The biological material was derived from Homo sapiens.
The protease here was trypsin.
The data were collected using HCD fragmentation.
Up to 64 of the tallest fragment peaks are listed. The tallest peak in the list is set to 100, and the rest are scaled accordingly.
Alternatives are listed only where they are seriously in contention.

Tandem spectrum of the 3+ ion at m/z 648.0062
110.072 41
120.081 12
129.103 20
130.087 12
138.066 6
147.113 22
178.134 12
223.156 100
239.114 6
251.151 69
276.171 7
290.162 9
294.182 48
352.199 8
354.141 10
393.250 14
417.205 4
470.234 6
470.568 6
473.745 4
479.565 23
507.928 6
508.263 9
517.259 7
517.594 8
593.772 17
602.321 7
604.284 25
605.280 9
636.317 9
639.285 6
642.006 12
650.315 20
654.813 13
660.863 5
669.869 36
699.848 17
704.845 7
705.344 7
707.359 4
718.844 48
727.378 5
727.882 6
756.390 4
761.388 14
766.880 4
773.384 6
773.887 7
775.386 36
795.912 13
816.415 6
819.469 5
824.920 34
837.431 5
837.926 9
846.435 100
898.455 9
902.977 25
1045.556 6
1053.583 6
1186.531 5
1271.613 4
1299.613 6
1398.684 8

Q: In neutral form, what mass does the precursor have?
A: The neutral mass is 1940.997 Da, from (m/z − 1.00728) × 3.

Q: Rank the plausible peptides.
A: HITHDERPHGQQIVFK
Estimated probability: 0.99

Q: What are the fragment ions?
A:
110.072 Imm-H
120.081 Imm-F
129.103 y1-H2O
130.087 y1-NH3
147.113 y1
223.156 a2
239.114 internal TH
251.151 b2
276.171 y2-H2O
294.182 y2
352.199 b3
354.141 internal THD
393.250 y3
602.321 y15+++
604.284 b5
642.006 prec-H2O+++
654.813 b11++
660.863 y11-H2O++
669.869 y11++
718.844 b12++
727.378 y12++
727.882 y12++ M+1
766.880 b13-NH3++
775.386 b13++
795.912 y13++
819.469 y7
824.920 b14++
837.431 y14-H2O++
837.926 y14-NH3++
846.435 y14++
898.455 b15++
902.977 y15++
1053.583 y9